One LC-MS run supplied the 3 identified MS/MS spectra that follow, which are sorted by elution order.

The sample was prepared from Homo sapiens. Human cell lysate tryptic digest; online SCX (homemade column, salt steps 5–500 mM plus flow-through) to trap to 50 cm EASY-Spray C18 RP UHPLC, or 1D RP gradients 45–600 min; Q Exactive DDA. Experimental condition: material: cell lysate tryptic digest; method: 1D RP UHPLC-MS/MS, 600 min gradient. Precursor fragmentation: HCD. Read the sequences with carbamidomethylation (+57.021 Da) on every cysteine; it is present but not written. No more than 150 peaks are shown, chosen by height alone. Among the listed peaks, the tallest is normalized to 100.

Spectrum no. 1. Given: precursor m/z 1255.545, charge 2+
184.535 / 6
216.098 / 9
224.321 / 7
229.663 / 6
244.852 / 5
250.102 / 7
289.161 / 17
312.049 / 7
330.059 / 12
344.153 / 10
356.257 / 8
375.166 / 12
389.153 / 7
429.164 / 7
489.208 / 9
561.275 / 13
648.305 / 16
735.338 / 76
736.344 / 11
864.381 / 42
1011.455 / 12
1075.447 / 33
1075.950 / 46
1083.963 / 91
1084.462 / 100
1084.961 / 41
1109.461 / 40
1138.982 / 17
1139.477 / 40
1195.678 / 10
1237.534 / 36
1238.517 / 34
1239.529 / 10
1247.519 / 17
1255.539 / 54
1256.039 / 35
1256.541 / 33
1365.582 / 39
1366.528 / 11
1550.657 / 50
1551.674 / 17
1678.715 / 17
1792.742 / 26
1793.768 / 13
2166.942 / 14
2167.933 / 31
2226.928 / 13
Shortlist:
* SQQPYNNQGQQQNMESSGSQGGR - 99%
PTMs: none
Formula: C97H152N36O41S
Calculated monoisotopic mass: 2509.0636 Da
Marked peaks: 216.098 [b2], 289.161 [y3], 344.153 [b3], 375.166 [internal PYN], 489.208 [internal PYNN], 561.275 [y6], 648.305 [y7], 735.338 [y8], 736.344 [y8+i], 864.381 [y9], 1075.447 [y20-NH3^2], 1075.950 [y20-NH3^2+i], 1083.963 [y20^2], 1084.462 [y20^2+i], 1084.961 [y20^2+2i], 1109.461 [y11], 1138.982 [y21-H2O^2], 1139.477 [y21-NH3^2], 1237.534 [y12], 1255.539 [prec^2], 1256.039 [prec^2+i], 1256.541 [prec^2+2i], 1365.582 [y13], 1550.657 [y15], 1551.674 [y15+i], 1678.715 [y16], 1792.742 [y17], 2166.942 [y20], 2167.933 [y20+i]

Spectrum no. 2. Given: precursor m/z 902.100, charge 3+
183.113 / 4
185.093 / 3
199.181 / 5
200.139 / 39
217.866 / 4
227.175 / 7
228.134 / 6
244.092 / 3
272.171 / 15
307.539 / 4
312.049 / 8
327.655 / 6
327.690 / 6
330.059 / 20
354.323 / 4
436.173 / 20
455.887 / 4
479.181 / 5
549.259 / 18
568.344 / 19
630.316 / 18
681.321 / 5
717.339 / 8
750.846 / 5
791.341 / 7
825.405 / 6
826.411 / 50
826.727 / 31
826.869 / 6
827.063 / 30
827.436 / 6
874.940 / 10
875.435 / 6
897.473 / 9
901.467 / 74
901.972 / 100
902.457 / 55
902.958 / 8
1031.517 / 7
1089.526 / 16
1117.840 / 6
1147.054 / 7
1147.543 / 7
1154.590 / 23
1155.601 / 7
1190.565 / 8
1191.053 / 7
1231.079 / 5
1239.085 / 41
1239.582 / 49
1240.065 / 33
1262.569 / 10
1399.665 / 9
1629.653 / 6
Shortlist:
* NLPSDGSAVDVHINMEQAPIQSEPR - 90%
PTMs: none
Formula: C113H182N34O41S
Calculated monoisotopic mass: 2703.2922 Da
Marked peaks: 200.139 [a2], 228.134 [b2], 272.171 [y2], 825.405 [y14^2], 874.940 [y15^2], 875.435 [y15^2+i], 897.473 [y8], 1089.526 [y20^2], 1147.054 [y21^2], 1154.590 [y10], 1155.601 [y10+i], 1190.565 [y22^2], 1239.085 [y23^2], 1239.582 [y23^2+i], 1399.665 [y12]

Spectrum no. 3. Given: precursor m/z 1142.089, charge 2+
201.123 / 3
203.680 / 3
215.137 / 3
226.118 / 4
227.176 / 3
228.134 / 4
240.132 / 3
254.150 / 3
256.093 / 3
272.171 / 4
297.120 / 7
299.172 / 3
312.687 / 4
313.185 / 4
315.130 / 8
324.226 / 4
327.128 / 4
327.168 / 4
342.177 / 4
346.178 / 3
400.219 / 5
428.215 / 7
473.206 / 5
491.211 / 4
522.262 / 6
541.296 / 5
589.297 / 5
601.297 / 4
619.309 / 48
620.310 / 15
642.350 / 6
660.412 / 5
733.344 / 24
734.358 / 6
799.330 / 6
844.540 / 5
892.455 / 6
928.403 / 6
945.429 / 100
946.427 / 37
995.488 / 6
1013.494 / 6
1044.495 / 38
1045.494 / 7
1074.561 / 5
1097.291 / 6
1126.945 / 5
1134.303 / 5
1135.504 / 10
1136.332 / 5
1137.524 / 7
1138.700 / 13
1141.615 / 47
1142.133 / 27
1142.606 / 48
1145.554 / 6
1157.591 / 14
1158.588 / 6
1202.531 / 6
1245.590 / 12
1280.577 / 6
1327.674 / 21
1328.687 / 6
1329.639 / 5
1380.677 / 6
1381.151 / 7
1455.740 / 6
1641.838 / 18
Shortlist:
* EANLLTWQGLIVPDNPPYDK - 99%
PTMs: none
Formula: C105H159N25O32
Calculated monoisotopic mass: 2282.1583 Da
Marked peaks: 215.137 [internal LT], 227.176 [internal LL], 228.134 [internal NL], 297.120 [b3-H2O], 299.172 [internal ANL], 315.130 [b3], 327.128 [internal PDN], 400.219 [a4], 428.215 [b4], 473.206 [internal PPYD], 522.262 [y4], 541.296 [b5], 601.297 [y5-H2O], 619.309 [y5], 620.310 [y5+i], 642.350 [b6], 733.344 [y6], 928.403 [y8-NH3], 945.429 [y8], 946.427 [y8+i], 995.488 [b9-H2O], 1013.494 [b9], 1044.495 [y9], 1045.494 [y9+i], 1157.591 [y10], 1158.588 [y10+i], 1327.674 [y12], 1328.687 [y12+i], 1455.740 [y13], 1641.838 [y14]